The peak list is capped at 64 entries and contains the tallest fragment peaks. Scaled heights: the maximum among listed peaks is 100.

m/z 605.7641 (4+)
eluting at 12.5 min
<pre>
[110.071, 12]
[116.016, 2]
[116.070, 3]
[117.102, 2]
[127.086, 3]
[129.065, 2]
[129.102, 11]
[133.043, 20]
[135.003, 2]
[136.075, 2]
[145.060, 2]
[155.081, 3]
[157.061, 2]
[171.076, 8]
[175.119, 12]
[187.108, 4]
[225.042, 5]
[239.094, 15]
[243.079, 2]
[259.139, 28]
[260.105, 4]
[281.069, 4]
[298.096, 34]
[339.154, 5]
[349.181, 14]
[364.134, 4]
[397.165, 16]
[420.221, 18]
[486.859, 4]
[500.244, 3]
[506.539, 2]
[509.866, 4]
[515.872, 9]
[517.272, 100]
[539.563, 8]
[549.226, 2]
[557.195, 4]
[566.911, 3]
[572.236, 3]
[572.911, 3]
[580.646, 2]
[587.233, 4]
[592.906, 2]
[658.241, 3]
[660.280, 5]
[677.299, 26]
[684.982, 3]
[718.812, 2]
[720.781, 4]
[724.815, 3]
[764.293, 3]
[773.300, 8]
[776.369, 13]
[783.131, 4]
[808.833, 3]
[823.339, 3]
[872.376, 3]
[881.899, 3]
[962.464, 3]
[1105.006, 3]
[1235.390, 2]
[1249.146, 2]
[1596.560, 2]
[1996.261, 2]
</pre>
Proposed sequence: C[Carbamidomethyl]HVC[Carbamidomethyl]TSSSNC[Carbamidomethyl]KHSVVC[Carbamidomethyl]PASSR (confidence 99%)
Theoretical neutral mass: 2419.0250 Da
Matched intensity: 73%
Bonds covered: 12 of 20
Source protein: Lymphocyte antigen 6D (LY6D, Q14210)
Position in protein: 23-43
Protein's organism: Homo sapiens
Neutral mass: 2419.027 Da
Stretches of unproven order: C1-H2, S6-H12
What each peak is:
110.071	H immonium
133.043	a1
175.119	y1
187.108	internal SV
259.139	y5 2+
260.105	internal VC[Carbamidomethyl]
298.096	b2
339.154	y6 2+
349.181	y3
364.134	b6-H2O 2+
397.165	b3
420.221	y4
486.859	b12 3+
500.244	y5-NH3
515.872	b13 3+
517.272	y5
557.195	b4
658.241	b5
660.280	y6-NH3
677.299	y6
720.781	b12-H2O 2+
764.293	b13-H2O 2+
773.300	b13 2+
776.369	y7
872.376	b15 2+
881.899	y16 2+
962.464	y9

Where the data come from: In terms of species, the sample is from Homo sapiens. Conditions of this sample: material: urine; clinical group: healthy; extract: protein fraction (ultrafiltration retentate, digested); fraction: fraction 7-9; method: LC-MS/MS, Q Exactive. The peptide ions were fragmented by HCD.